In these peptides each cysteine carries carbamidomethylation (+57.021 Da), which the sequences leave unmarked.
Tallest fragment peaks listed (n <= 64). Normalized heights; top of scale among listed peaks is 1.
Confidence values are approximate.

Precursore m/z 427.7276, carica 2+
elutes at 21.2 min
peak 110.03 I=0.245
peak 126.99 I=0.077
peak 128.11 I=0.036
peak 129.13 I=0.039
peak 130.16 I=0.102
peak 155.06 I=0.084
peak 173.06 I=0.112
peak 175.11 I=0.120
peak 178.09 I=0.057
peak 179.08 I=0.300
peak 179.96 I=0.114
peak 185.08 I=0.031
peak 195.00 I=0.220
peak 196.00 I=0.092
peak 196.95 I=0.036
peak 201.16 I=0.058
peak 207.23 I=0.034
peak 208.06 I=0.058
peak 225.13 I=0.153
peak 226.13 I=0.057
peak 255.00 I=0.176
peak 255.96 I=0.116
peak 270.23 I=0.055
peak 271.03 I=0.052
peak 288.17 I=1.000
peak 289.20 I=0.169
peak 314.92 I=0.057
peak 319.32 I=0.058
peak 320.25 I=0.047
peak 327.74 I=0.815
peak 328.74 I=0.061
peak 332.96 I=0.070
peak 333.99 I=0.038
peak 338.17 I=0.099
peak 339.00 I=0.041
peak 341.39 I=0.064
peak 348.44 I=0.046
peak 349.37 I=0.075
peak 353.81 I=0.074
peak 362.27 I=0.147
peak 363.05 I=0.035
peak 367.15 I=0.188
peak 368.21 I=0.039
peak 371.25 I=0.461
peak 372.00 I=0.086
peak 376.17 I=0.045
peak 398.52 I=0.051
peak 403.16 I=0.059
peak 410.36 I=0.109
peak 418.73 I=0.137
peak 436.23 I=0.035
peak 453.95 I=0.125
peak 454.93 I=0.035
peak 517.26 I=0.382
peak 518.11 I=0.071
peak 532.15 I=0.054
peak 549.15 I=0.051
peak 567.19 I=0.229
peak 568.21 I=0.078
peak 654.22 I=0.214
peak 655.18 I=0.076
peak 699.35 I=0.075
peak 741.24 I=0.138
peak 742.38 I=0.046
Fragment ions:
y1	155.06
y4	567.19
y5	654.22
y5++	327.74
b2	201.16
b3	288.17
y4-H2O	549.15
b4-H2O	367.15
a2	173.06
prec-H2O++	418.73
b4-H2O iso1	368.21
y4 iso1	568.21
y5 iso1	655.18
Possible identities:
1) SISPEWK[+8.0142]	very low, 35%

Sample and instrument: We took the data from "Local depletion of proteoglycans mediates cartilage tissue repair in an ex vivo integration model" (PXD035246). The sample was obtained from Sus scrofa domesticus. Sample details: material: articular cartilage explant; medium: SILAC DMEM with 10% dialyzed FBS, heavy arginine and lysine. Protease used: trypsin. Precursors were fragmented using HCD; instrument: Orbitrap Fusion Lumos. Fragment m/z values are accurate only to about 0.5.